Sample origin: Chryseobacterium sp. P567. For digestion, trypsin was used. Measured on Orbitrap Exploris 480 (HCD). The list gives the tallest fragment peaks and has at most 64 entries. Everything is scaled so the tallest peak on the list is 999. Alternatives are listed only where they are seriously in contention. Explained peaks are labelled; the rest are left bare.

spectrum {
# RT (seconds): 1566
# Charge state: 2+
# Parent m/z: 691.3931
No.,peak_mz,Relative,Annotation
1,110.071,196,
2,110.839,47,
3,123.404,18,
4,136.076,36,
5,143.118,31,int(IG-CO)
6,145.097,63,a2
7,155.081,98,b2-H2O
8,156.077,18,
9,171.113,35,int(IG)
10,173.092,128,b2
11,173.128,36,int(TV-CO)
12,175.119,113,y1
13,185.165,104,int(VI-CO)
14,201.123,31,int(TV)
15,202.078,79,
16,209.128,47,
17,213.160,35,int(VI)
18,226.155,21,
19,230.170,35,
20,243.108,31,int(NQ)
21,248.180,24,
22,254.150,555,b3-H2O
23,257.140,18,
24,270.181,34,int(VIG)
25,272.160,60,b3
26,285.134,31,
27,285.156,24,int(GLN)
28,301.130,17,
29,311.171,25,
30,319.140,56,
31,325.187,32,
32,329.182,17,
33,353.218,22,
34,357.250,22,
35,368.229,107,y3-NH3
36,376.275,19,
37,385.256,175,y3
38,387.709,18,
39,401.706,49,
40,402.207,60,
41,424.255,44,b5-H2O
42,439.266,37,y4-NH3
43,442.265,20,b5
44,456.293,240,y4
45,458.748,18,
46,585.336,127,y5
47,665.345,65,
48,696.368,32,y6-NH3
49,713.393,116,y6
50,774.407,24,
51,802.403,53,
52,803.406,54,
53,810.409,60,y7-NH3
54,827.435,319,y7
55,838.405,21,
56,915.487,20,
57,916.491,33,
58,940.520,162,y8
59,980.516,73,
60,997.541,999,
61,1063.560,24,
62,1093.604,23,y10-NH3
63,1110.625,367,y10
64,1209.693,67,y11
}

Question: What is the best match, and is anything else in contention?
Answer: ATVIGLNQEAPLR, 99%